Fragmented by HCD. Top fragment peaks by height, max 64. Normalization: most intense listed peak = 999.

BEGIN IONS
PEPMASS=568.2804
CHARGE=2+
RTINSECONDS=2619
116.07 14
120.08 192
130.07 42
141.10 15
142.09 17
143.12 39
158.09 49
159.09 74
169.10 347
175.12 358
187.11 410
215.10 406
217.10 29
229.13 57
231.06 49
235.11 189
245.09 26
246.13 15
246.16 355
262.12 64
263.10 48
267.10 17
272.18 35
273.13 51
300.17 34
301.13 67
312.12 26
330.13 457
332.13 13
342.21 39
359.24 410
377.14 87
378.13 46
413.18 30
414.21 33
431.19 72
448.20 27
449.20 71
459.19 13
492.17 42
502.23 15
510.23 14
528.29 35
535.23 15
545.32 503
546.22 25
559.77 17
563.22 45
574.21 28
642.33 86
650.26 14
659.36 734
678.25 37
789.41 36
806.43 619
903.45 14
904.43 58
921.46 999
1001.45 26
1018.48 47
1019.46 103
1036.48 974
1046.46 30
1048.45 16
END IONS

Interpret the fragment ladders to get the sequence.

For precursor m/z 568.2804 and charge 2+: neutral mass 1134.546 Da.

Stepping through the y ions from the C-terminus, beginning from water plus a proton (19.018):
y1 175.12: +156.10 = R
y2 246.16: +71.04 = A
y3 359.24: +113.08 = L/I
y4 545.32: +186.08 = W
y5 659.36: +114.04 = N
y6 806.43: +147.07 = F
y7 921.46: +115.03 = D
y8 1036.48: +115.02 = D
How far from the last y ion to MH+? 99.07 = V

b series, reading in from the N-terminus, initial value a proton (1.007):
b2 215.10: +214.09 = a gap, perhaps D + V
b3 330.13: +115.03 = D

The matched peptide is VDDFNWLAR, calculated mass 1134.546 Da. Note that the steps do not separate L from I.

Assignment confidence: firm, 99%
Fragment annotation:
921.46	y7
1036.48	y8
659.36	y5
806.43	y6
545.32	y4
330.13	b3
359.24	y3
187.11	a2
215.10	b2
175.12	y1
246.16	y2
120.08	F immonium
235.11	DF-CO internal
1019.46	y8-NH3
377.14	DFN internal
642.33	y5-NH3
159.09	W immonium
301.13	NW internal
262.12	FN internal
904.43	y7-NH3
229.13	y2-NH3
273.13	NW-CO internal
158.09	y1-NH3
231.06	DD internal
263.10	DF internal
1018.48	y8-H2O
378.13	DDF internal
563.22	DFNW internal
492.17	DDFN internal
342.21	y3-NH3
789.41	y6-NH3
272.18	WL-CO internal
528.29	y4-NH3
300.17	WL internal
414.21	NWL internal
574.21	b5-NH3
448.20	FNW internal
312.12	b3-H2O
559.77	parent-NH3++
510.23	y8-NH3++
903.45	y7-H2O
459.19	b4-H2O